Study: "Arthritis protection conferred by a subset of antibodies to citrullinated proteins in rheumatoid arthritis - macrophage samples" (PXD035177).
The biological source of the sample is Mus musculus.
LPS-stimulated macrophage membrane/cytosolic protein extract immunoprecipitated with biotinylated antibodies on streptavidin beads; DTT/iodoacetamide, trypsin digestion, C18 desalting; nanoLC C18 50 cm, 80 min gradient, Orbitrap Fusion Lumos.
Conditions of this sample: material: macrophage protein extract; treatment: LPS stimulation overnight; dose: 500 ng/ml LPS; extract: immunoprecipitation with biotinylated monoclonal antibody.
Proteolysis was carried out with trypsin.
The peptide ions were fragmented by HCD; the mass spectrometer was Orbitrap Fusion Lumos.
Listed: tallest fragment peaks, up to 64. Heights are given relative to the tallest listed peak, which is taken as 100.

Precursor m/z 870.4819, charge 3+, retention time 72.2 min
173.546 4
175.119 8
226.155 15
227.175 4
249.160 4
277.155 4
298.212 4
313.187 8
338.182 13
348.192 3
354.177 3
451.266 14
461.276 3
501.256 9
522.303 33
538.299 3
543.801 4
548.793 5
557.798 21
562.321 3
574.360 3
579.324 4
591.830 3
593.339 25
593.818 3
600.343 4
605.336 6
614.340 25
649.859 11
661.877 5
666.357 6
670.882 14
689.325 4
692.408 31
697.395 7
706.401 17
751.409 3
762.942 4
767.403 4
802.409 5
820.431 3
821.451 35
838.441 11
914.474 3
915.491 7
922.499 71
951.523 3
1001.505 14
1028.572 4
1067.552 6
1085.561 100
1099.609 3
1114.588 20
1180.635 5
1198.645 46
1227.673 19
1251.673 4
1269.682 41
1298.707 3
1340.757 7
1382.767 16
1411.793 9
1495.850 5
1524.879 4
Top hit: SPKPQQTAYLLLALYTEVAALYR
Estimated probability: 99%
Modifications: none; Formula: C122H193N29O34; Calculated monoisotopic mass: 2608.4265 Da; Mass error: -1.0 ppm; Explained intensity: 92%; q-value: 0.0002; Neutral mass: 2608.424 Da; Residues whose order the peaks leave open: S1-K3, P4-Q5
Peak identities: 175.119 is y1; 226.155 is internal PK; 227.175 is internal LL; 249.160 is internal YL-CO; 277.155 is internal YL; 298.212 is internal LLA; 313.187 is b3; 338.182 is y2; 348.192 is internal AYL; 354.177 is internal PQQ; 451.266 is y3; 461.276 is internal AYLL; 501.256 is b9(2+); 522.303 is y4; 538.299 is b5; 548.793 is b10-H2O(2+); 557.798 is b10(2+); 579.324 is internal PKPQQ; 593.339 is y5; 605.336 is b11-H2O(2+); 614.340 is b11(2+); 661.877 is b12-H2O(2+); 666.357 is b6; 670.882 is b12(2+); 689.325 is internal PQQTAY; 692.408 is y6; 697.395 is b13-H2O(2+); 706.401 is b13(2+); 762.942 is b14(2+); 767.403 is b7; 820.431 is b8-H2O; 821.451 is y7; 838.441 is b8; 922.499 is y8; 1001.505 is b9; 1067.552 is y9-H2O; 1085.561 is y9; 1114.588 is b10; 1180.635 is y10-H2O; 1198.645 is y10; 1227.673 is b11; 1251.673 is y11-H2O; 1269.682 is y11; 1340.757 is b12; 1382.767 is y12; 1411.793 is b13; 1495.850 is y13; 1524.879 is b14